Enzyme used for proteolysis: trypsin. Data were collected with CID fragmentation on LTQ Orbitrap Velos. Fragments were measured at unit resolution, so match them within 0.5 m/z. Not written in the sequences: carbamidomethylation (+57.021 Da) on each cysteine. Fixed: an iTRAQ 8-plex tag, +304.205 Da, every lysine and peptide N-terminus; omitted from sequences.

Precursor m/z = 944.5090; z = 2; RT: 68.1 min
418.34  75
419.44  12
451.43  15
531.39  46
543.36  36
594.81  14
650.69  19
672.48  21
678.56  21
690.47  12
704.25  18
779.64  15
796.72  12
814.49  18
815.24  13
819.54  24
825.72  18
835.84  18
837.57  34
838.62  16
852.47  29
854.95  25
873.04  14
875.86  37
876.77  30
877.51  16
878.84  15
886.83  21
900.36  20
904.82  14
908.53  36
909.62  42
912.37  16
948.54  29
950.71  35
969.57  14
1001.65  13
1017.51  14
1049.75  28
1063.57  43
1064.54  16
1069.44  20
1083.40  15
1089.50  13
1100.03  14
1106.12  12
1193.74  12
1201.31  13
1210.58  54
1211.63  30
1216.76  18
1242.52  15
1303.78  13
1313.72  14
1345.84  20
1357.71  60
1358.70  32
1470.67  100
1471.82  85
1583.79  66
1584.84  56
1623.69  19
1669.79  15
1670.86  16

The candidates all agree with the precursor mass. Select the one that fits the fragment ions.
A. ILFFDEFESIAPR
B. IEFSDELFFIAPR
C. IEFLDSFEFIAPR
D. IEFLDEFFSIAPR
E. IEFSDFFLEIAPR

A.

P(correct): 0.99
Marked peaks: 543.36 -> y5, 672.48 -> y6, 819.54 -> y7, 948.54 -> y8, 1063.57 -> y9, 1210.58 -> y10, 1357.71 -> y11, 1470.67 -> y12, 418.34 -> b1, 531.39 -> b2, 678.56 -> b3, 1216.76 -> b7, 1345.84 -> b8, 419.44 -> b1 M+1, 1064.54 -> y9 M+1, 1211.63 -> y10 M+1, 1358.70 -> y11 M+1, 1471.82 -> y12 M+1